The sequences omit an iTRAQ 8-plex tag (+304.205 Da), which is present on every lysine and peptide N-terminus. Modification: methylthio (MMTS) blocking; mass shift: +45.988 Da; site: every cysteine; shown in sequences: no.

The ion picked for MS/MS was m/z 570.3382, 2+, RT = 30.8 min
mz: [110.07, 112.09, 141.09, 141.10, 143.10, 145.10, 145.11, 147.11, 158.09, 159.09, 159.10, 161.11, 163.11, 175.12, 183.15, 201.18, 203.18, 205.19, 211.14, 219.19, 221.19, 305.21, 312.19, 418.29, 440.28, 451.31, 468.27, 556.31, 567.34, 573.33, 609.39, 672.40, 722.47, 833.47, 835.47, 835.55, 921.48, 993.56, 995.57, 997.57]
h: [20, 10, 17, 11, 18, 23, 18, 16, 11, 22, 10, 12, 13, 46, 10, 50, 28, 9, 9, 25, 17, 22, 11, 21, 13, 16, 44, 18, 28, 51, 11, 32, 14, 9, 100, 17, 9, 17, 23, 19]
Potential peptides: {"YVPLTSR": "very likely"}
Modifications: only the fixed ones | Precursor error: -3.0 ppm | Bonds covered: 3 of 6 | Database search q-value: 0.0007 | Residues whose order the peaks leave open: P3-S6
What each peak is: 175.12 = y1 | 573.33 = y5 | 672.40 = y6 | 468.27 = b1 | 567.34 = b2 | 158.09 = y1-NH3 | 556.31 = y5-NH3 | 440.28 = a1 | 312.19 = PLT internal | 112.09 = imm. R-NH3 | 305.21 = cleaved tag

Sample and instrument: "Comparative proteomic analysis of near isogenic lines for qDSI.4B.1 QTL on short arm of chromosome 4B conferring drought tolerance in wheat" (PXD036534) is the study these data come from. Organism(s): Triticum aestivum. Experimental condition: strain: near-isogenic line pair qDSI.4B.1-8; material: flag leaf; time: 7 days after anthesis; fraction: 8. enzyme=trypsin. Mass spectrometer: Q Exactive HF.